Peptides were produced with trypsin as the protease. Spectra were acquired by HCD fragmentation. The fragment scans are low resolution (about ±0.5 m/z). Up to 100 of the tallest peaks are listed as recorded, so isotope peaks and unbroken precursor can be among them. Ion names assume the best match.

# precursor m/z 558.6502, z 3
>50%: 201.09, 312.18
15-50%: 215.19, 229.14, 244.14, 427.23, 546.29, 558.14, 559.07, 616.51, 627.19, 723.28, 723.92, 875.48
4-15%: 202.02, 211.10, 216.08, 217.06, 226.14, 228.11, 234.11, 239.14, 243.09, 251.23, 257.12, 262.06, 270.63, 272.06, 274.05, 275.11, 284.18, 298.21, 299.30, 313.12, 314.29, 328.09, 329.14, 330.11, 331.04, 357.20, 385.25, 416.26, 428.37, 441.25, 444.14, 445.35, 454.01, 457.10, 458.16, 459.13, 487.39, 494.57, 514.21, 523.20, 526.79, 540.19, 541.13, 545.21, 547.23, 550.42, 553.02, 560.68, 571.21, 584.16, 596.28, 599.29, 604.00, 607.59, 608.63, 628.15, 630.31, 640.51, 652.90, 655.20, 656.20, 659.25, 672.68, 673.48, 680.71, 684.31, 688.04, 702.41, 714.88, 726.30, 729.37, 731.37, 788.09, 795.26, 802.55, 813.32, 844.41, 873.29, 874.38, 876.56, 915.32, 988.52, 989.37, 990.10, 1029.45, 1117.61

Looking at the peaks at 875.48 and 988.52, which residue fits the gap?
The peaks are 113.04 apart, matching leucine or isoleucine (L/I) with residue mass 113.08.

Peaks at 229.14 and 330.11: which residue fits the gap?
For a gap of 100.97, the match is threonine (T), with residue mass 101.05.

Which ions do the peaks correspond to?
ion	m/z
a2	201.09
b2	229.14
y2-H2O	257.12
y2	275.11
b3-H2O	312.18
b3	330.11
y4-H2O	427.23
y4-H2O M+1	428.37
y4	445.35
b5-NH3	540.19
y5	546.29
y5 M+1	547.23
y11++	616.51
y12++	672.68
y13-NH3++ or y13-H2O++	714.88
y13++	723.28
y8	875.48
y8 M+1	876.56
y9	988.52
y9 M+1	989.37
y10	1117.61

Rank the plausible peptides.
  DITINELSEITGIKK | secure

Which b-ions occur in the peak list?
b2 and b3.

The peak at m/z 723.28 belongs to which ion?
The peak at m/z 723.28 is the ion y13++, which here means the last 13 residues (TINELSEITGIKK), charge 2+.